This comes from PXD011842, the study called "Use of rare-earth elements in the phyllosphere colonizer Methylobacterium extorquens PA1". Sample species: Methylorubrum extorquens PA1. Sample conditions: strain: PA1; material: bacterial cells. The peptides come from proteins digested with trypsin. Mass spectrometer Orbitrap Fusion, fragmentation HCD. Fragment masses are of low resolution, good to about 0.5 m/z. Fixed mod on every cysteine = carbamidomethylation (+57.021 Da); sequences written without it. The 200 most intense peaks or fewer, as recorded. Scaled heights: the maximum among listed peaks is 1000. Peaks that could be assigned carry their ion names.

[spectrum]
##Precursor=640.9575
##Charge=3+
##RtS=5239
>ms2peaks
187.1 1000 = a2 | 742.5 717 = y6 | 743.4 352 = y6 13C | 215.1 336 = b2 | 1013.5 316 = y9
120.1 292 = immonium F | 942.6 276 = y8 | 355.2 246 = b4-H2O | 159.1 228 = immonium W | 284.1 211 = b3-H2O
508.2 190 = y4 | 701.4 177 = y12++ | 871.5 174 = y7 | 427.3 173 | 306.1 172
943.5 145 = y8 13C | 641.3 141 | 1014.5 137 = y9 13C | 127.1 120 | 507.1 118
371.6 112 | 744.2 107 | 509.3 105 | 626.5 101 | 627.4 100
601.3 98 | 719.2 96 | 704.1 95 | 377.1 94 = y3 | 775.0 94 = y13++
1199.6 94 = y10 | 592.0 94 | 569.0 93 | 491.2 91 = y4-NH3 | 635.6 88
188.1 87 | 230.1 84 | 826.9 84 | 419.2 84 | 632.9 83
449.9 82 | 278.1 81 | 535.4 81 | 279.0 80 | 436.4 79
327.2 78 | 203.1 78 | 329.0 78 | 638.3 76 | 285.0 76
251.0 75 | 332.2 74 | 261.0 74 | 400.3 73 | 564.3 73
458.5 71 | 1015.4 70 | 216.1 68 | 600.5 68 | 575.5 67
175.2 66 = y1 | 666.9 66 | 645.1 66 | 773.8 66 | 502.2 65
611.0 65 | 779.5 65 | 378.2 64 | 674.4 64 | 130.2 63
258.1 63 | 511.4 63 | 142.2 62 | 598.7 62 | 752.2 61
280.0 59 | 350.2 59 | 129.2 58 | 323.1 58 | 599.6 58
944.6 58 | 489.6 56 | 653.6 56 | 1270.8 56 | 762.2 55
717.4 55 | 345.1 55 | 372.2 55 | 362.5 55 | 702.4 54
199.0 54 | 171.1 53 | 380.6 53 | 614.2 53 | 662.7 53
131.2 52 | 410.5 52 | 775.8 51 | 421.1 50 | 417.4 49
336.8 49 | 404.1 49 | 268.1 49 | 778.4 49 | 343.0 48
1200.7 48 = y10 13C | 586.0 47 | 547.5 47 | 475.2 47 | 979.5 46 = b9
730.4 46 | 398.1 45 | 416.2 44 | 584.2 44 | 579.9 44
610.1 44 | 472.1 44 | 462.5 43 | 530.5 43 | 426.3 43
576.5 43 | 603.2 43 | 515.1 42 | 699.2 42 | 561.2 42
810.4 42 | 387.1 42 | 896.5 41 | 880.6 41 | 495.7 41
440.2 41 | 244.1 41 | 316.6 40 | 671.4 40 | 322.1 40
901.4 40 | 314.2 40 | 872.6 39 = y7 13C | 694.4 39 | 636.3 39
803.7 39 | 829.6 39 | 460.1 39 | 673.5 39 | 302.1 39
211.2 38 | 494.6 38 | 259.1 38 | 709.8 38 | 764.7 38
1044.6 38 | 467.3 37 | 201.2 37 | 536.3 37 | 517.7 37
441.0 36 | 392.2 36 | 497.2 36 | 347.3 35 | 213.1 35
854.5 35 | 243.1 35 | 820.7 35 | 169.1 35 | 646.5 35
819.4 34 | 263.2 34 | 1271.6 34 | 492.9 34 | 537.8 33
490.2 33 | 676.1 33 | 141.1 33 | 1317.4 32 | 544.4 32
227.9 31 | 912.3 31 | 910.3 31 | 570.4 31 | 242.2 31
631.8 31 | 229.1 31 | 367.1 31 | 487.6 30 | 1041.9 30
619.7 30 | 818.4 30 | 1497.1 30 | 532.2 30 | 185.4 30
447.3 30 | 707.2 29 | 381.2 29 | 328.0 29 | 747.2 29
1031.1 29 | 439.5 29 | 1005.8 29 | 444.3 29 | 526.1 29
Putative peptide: DVSAFMAWAAEPHMMAR (very strong, 99%)
Precursor mass error: +1.3 ppm
Intensity explained: 36%
Bonds covered: 11 of 16
Measured neutral mass: 1919.851 Da
Residues whose order the peaks leave open: D1-V2, S3-A4, M6-A7, P12-H13, M15-A16